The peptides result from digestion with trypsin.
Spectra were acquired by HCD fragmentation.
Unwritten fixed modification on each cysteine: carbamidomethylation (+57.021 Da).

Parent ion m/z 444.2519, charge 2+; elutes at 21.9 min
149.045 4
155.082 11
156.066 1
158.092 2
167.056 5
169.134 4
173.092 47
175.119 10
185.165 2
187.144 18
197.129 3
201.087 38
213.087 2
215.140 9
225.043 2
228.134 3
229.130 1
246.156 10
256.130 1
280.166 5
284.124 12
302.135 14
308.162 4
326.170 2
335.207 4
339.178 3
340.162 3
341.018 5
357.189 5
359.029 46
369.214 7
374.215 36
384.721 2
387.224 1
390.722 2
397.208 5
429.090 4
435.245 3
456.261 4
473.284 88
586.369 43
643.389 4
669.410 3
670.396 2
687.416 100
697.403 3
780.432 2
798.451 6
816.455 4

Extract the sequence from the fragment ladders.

The 2+ precursor at m/z 444.2519 corresponds to a neutral mass of 886.489 Da.

y ions: C-terminus first, starting mass water plus a proton (19.018):
y1 175.119: +156.101 = R
y2 246.156: +71.037 = A
y3 374.215: +128.059 = Q
y4 473.284: +99.069 = V
y5 586.369: +113.085 = L/I
y6 687.416: +101.047 = T
y7 816.455: +129.039 = E
MH+ - last y ion: 71.04 = A

In the b series, reading runs from the N-terminus and begins at a proton (1.007):
b2 201.087: +200.080 = a gap consistent with A + E
b3 302.135: +101.048 = T

The spectrum matches AETLVQAR, whose calculated mass is 886.487 Da. These steps cannot tell L from I.

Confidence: confident
Matched peaks: 158.092: y1-NH3; 173.092: a2; 175.119: y1; 187.144: internal TL-CO; 197.129: internal TL-H2O; 201.087: b2; 215.140: internal TL; 228.134: internal VQ; 229.130: y2-NH3; 246.156: y2; 284.124: b3-H2O; 302.135: b3; 335.207: y6-H2O++; 357.189: y3-NH3; 374.215: y3; 397.208: b4-H2O; 435.245: parent-H2O++; 456.261: y4-NH3; 473.284: y4; 586.369: y5; 669.410: y6-H2O; 670.396: y6-NH3; 687.416: y6; 798.451: y7-H2O; 816.455: y7